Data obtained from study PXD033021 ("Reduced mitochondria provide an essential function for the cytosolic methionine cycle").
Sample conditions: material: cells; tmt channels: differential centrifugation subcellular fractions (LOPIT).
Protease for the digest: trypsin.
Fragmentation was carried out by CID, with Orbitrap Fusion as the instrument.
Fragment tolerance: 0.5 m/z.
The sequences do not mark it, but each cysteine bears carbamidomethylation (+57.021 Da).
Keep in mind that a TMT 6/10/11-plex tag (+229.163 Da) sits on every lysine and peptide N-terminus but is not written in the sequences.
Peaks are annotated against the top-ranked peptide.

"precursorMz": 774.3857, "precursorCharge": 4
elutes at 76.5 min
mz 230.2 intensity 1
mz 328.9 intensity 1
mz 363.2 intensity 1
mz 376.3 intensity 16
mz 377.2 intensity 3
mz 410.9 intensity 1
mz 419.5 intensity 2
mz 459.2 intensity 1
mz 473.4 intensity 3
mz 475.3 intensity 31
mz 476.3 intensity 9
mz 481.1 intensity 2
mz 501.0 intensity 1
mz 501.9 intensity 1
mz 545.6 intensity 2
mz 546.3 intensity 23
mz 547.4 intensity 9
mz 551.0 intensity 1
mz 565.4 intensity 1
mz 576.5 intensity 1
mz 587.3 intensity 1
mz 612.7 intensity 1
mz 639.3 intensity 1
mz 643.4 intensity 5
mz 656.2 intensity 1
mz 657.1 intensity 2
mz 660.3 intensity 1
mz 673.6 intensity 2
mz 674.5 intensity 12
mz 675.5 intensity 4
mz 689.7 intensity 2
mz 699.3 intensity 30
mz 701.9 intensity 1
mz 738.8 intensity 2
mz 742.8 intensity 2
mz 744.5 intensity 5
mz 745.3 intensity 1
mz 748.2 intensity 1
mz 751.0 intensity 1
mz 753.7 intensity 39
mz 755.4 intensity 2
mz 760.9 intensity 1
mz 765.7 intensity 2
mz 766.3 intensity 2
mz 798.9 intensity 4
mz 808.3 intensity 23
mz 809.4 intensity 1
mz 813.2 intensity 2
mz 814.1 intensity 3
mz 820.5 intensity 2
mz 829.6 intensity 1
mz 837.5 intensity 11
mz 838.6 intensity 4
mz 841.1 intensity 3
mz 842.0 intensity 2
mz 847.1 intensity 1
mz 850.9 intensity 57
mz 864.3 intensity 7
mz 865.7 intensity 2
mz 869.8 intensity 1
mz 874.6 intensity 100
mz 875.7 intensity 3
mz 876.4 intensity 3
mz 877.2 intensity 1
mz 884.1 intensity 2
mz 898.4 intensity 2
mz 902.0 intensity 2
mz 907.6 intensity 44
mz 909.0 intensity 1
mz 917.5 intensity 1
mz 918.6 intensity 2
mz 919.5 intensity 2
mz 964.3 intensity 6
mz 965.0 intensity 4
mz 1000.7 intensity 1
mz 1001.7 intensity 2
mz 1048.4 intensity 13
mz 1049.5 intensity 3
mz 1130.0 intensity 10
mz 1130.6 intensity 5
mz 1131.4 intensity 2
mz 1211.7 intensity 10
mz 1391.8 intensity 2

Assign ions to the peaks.
y1 = 376.3, y2 = 475.3, y3 = 546.3, y4 = 674.5, y5 = 837.5, y5^2 = 419.5, b16^2 = 1048.4, b16^3 = 699.3, b17^2 = 1130.0, b17^3 = 753.7, b19^3 = 850.9, y1 iso1 = 377.2, y2 iso1 = 476.3, y3 iso1 = 547.4, y4 iso1 = 675.5, y5 iso1 = 838.6

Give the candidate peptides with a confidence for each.
VVEHHEPLM(+15.99)TTSCCPAYYQAVK, 0.99

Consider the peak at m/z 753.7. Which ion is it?
m/z 753.7: b17^3, the first 17 residues (VVEHHEPLMTTSCCPAY), charge 3+.

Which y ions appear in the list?
y1, y2, y3, y4 and y5.

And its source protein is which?
Fe-hydrogenase (PAPYR_6388, A0ABQ8UFD4), residues 305 to 326; number of other genes with the same peptide: 1.

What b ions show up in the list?
b16, b17 and b19.